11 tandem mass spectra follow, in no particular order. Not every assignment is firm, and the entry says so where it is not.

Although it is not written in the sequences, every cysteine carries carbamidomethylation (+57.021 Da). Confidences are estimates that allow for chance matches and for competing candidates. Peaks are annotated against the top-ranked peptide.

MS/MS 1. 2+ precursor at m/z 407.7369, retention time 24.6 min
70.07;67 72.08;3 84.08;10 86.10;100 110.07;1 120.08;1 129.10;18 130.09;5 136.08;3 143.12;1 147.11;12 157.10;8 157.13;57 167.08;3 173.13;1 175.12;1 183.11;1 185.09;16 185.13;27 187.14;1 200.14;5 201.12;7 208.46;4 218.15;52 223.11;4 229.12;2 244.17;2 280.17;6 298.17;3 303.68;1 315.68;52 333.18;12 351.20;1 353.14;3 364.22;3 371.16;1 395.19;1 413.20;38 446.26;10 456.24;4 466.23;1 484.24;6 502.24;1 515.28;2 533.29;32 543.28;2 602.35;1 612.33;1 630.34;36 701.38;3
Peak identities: 70.07 is imm(P), 84.08 is imm(K-17), 86.10 is imm(L/I), 129.10 is y_1-18, 130.09 is y_1-17, 147.11 is y_1, 157.10 is PS-28 internal, 157.13 is a_2, 167.08 is PS-18 internal, 185.09 is PS internal, 185.13 is b_2, 200.14 is y_2-18, 201.12 is y_2-17, 218.15 is y_2, 229.12 is ID internal, 280.17 is PSI-18 internal, 298.17 is PSI internal, 315.68 is y_6^2+, 333.18 is y_3, 351.20 is y_7^2+, 413.20 is PSID internal, 446.26 is y_4, 484.24 is PSIDA internal, 515.28 is y_5-18, 533.29 is y_5, 612.33 is y_6-18, 630.34 is y_6, 701.38 is y_7
Leading candidate: LAPSIDAK 0.50; else LAPSLDAK 0.50

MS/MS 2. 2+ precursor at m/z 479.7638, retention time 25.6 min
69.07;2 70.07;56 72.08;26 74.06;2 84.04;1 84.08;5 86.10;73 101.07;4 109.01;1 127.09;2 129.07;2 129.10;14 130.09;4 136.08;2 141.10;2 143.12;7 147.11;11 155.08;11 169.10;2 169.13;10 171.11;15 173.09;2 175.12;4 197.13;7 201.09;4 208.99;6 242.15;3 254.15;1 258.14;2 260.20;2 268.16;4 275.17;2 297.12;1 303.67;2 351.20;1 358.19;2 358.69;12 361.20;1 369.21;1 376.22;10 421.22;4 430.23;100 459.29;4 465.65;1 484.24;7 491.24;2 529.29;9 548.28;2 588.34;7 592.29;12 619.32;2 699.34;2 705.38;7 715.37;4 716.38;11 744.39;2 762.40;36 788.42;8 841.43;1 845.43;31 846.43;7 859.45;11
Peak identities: 70.07 is imm(P), 72.08 is imm(V), 74.06 is imm(T), 84.04 is imm(Q-17), 84.08 is imm(K-17), 86.10 is imm(L/I), 101.07 is imm(Q), 127.09 is PG-28 internal, 129.10 is y_1-18, 130.09 is y_1-17, 147.11 is y_1, 155.08 is PG internal, 169.13 is a_2, 197.13 is b_2, 254.15 is b_3, 258.14 is y_2-17, 268.16 is PGL internal, 275.17 is y_2, 369.21 is PGLT internal, 376.22 is y_3, 421.22 is y_8-18^2+, 430.23 is y_8^2+, 484.24 is PGLTD internal, 491.24 is y_4, 592.29 is y_5, 705.38 is y_6, 744.39 is y_7-18, 762.40 is y_7, 841.43 is y_8-18, 859.45 is y_8
Leading candidate: VPGLTDTQK 0.99
Calculated mass: 957.5131 Da
Probably mixed in: IGAEEAQLK [z=2] - 171.11 is b_2, 242.15 is b_3, 260.20 is y_2, 459.29 is y_4, 588.34 is y_5, 788.42 is y_7, 845.43 is y_8

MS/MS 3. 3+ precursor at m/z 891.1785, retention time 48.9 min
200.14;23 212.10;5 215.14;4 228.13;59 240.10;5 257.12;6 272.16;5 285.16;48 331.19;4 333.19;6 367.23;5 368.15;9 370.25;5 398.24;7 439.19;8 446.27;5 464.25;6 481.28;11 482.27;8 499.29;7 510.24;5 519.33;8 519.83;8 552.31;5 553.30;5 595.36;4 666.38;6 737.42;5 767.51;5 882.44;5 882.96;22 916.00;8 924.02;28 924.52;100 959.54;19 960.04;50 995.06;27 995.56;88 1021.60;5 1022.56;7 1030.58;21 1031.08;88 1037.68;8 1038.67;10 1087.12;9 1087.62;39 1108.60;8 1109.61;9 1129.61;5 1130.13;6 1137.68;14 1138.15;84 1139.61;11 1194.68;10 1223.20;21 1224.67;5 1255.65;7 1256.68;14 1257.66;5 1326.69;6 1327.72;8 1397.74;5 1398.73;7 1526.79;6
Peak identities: 285.16 is b_3, 481.28 is b_5-18, 499.29 is b_5, 666.38 is b_7-17, 737.42 is b_8-17, 924.02 is y_17^2+, 959.54 is y_18^2+, 995.06 is y_19^2+, 1030.58 is y_20^2+, 1087.12 is y_21^2+
Leading candidate: NGLTLLAAALVVAAFASLALRHGHER 0.60
Probably mixed in: QQQAAFSDTIFVIGTR [z=2] - 257.12 is b_2, 333.19 is y_3, 446.27 is y_4, 1108.60 is y_10, 1397.74 is y_13

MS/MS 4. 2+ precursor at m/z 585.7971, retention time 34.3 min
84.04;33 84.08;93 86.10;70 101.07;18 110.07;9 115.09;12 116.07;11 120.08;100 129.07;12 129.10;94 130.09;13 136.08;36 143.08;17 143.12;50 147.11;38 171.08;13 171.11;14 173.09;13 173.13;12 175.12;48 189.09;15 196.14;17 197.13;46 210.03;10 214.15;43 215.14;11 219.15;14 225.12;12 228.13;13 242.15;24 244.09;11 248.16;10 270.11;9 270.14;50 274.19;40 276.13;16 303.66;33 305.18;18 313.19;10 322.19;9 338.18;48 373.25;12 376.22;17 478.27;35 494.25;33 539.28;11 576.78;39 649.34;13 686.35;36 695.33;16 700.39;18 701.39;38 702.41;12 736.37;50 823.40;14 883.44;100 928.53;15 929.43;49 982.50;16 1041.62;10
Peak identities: 84.04 is imm(Q-17), 101.07 is imm(Q), 120.08 is imm(F), 171.08 is b_2-18, 175.12 is y_1, 189.09 is b_2, 270.14 is b_3-18, 322.19 is y_2, 576.78 is prec-18^2+, 649.34 is y_5, 736.37 is y_6, 883.44 is y_7, 982.50 is y_8
Leading candidate: STVFSQQAFR 0.90
Calculated mass: 1169.5829 Da

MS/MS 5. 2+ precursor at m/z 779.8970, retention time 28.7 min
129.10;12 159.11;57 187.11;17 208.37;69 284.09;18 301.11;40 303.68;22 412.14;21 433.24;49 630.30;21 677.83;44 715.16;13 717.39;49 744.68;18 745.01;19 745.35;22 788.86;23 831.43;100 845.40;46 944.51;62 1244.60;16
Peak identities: none made
Leading candidate: unknown

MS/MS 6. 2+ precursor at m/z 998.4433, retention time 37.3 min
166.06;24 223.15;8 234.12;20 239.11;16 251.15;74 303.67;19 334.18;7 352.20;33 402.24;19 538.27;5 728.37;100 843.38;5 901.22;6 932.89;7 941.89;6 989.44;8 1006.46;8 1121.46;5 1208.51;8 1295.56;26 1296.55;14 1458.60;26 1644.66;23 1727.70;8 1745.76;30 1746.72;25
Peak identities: none made
Leading candidate: unidentified

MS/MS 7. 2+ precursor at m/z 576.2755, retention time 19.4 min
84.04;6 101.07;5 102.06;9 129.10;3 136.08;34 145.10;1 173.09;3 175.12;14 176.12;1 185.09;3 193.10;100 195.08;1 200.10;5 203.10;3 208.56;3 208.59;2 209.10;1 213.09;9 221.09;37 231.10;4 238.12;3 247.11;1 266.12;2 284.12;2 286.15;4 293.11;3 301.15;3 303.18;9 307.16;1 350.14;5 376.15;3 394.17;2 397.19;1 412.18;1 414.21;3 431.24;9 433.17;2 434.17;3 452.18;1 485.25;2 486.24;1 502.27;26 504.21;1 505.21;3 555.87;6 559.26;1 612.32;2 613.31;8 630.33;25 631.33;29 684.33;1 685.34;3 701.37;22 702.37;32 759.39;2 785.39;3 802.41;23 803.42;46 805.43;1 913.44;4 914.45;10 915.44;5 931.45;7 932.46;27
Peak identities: none made
Leading candidate: none found

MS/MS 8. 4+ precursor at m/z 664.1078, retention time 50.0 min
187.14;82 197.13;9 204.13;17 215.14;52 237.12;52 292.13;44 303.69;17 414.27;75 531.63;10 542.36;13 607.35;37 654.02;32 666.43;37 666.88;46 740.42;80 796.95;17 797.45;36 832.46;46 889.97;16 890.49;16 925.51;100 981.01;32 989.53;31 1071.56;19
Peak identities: none made
Leading candidate: unassigned

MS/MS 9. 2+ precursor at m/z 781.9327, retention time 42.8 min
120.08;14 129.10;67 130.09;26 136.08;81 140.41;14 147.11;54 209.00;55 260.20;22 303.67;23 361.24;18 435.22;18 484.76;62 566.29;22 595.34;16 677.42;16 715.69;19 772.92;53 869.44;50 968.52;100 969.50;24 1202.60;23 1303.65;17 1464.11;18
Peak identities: none made
Leading candidate: unassigned

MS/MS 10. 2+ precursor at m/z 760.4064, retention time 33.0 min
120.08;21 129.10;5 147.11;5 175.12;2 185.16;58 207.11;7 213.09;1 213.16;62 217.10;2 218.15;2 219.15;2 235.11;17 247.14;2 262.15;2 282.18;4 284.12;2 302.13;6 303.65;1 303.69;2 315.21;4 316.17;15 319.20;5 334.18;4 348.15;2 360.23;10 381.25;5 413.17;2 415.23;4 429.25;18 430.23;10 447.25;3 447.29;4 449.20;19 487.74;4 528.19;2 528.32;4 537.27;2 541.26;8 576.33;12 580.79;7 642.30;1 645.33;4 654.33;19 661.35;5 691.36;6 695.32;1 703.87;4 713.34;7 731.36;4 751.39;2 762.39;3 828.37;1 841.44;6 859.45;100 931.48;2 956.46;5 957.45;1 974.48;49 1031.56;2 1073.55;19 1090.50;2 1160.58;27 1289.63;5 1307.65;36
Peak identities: none made
Leading candidate: no peptide assigned

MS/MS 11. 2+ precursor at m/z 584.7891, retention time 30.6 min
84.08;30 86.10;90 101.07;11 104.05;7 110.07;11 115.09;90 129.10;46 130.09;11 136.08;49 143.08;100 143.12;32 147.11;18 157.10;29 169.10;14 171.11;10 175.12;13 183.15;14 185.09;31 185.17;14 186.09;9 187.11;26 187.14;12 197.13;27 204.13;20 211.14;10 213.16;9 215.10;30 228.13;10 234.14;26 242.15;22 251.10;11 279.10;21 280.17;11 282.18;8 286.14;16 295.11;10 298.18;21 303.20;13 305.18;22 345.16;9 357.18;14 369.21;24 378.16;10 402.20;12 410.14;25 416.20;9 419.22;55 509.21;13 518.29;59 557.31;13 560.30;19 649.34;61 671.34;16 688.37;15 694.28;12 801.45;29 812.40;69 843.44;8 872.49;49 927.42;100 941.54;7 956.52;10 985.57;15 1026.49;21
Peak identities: 84.08 is imm(K-17), 104.05 is imm(M), 115.09 is a_2, 129.10 is y_1-18, 130.09 is y_1-17, 136.08 is imm(Y), 143.08 is b_2, 143.12 is AV-28 internal, 147.11 is y_1, 171.11 is AV internal, 186.09 is NA internal, 187.11 is VD-28 internal, 215.10 is VD internal, 234.14 is y_2, 242.15 is b_3, 251.10 is DY-28 internal, 279.10 is DY internal, 286.14 is AVD internal, 295.11 is YM internal, 305.18 is y_3, 345.16 is MVN internal, 357.18 is b_4, 378.16 is VDY internal, 402.20 is y_4-17, 410.14 is DYM internal, 416.20 is MVNA internal, 419.22 is y_4, 509.21 is VDYM internal, 518.29 is y_5, 649.34 is y_6, 812.40 is y_7, 927.42 is y_8, 1026.49 is y_9
Leading candidate: AAVDYMVNASK 0.90; else AAVDYMVNSAK 0.05
Calculated mass: 1167.5594 Da

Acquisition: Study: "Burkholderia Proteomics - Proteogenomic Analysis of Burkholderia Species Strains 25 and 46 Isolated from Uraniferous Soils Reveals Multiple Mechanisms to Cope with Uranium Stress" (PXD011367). The analysed material came from Burkholderia sp. H5.7(2011). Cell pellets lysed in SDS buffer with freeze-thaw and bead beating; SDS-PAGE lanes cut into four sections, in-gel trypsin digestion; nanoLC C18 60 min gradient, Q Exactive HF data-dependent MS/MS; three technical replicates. Sample conditions: strain: SRS-46; genome: SAMN08567954; material: cells; treatment: uranyl nitrate; dose: 1000 µM uranium; time: 1 day; medium: 4 M medium with 0.04% yeast extract. For digestion, trypsin was used.